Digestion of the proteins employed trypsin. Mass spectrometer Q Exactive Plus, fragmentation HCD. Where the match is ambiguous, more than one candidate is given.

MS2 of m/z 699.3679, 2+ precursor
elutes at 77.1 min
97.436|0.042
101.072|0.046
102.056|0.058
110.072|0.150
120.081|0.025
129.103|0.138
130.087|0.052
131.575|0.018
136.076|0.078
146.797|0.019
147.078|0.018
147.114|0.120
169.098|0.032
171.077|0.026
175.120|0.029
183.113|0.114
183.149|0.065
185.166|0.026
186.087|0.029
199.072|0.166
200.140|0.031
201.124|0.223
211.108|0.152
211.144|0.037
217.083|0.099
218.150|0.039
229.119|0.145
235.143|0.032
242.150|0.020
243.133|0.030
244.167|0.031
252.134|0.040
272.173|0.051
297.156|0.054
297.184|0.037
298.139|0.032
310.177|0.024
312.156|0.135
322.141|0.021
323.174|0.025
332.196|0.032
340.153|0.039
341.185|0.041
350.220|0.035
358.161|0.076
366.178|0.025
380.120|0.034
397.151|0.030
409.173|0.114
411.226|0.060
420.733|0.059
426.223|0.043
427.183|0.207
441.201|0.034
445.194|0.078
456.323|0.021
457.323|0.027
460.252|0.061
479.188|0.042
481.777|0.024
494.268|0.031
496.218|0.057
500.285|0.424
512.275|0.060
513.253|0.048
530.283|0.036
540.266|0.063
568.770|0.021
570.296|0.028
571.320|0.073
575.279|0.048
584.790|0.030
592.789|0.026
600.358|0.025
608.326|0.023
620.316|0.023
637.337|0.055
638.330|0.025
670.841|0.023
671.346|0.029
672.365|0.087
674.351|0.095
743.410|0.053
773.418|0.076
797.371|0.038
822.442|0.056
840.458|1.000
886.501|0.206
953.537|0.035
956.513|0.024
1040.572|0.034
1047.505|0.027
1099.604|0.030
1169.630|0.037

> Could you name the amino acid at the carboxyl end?
Lysine, K.

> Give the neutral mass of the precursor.
Take the m/z, subtract 1.00728, multiply what remains by 2, and you get 1396.721 Da.

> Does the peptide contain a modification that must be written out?
No modification to report.

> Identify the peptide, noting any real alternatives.
EVESLPATAPAQGK
Certainty: 0.99
Next best: nothing close

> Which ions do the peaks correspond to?
101.072: immonium Q, 102.056: a1+, 129.103: y1-H2O+, 130.087: y1-NH3+, 147.114: y1+, 169.098: PA internal, 183.149: LP-CO internal, 186.087: QG internal, 199.072: ES-H2O internal, 201.124: a2+, 211.108: b2-H2O+, 211.144: LP internal, 217.083: ES internal, 229.119: b2+, 297.156: PAQ internal, 332.196: y3+, 340.153: b3-H2O+, 341.185: PATA internal, 358.161: b3+, 420.733: y9++, 427.183: b4-H2O+, 445.194: b4+, 500.285: y5+, 512.275: y11-NH3++, 540.266: b5-H2O+, 571.320: y6+, 672.365: y7+, 743.410: y8+, 822.442: y9-H2O+, 840.458: y9+, 953.537: y10+, 1040.572: y11+, 1169.630: y12+